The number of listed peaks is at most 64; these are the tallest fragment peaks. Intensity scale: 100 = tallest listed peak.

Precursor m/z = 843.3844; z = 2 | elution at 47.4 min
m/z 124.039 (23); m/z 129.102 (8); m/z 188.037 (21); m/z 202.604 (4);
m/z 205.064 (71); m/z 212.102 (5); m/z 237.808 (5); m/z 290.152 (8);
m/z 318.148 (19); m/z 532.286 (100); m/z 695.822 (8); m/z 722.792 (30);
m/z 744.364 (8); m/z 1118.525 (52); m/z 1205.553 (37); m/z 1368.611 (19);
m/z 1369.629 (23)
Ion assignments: 532.286 is y(4), 744.364 is y(6), 1118.525 is y(9), 1205.553 is y(10), 1368.611 is y(11), 205.064 is b(2), 318.148 is b(3), 290.152 is a(3), 212.102 is internal-PN
Possible peptides: {"GM(+15.99)IYSPNYPDPYPR": "90%"}
Formula: C77H108N18O23S
Monoisotopic mass: 1684.7555 Da
Intensity explained: 72%
Cleavages seen: 6 of 13
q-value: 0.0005
Precursor neutral mass: 1684.754 Da
Stretches of unproven order: G1-M2, P6-Y8, P9-D10, P11-R14

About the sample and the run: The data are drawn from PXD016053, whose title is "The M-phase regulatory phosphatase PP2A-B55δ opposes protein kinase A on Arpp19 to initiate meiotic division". The origin of the sample is Xenopus laevis. The study asks which phosphatase dephosphorylates Arpp19 at serine 109 to release Xenopus oocytes from prophase arrest in response to progesterone, and identifies PP2A-B55δ. Proteomic analysis by LC-MS/MS was used in support of this work. The peptides result from digestion with trypsin. The peptides were measured on Q Exactive Plus.